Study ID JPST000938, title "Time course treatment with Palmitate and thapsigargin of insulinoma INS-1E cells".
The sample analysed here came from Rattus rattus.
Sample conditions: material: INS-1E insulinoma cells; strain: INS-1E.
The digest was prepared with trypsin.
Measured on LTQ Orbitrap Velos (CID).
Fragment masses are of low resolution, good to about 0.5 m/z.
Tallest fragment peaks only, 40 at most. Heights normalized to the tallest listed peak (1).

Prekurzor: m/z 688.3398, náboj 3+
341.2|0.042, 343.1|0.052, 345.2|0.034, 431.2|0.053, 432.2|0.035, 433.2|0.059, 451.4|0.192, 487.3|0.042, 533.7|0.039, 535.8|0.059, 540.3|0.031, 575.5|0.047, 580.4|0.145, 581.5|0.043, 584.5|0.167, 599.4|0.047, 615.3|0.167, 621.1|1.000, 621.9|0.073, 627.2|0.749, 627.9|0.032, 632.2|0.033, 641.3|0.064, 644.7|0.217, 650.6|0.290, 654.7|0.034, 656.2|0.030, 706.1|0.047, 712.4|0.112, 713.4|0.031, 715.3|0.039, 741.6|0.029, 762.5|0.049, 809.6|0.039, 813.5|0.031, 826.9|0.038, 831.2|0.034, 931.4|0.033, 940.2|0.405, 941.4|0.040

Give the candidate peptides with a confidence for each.
#1 (+42.01)-AAPEEQDLTQEQTEK(+304.21) 99%

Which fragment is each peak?
451.4: y1, 580.4: y2, 809.6: y4, 584.5: y7^2, 762.5: y10^2, 826.9: y11^2, 940.2: y13^2, 540.3: b5, 581.5: y2+i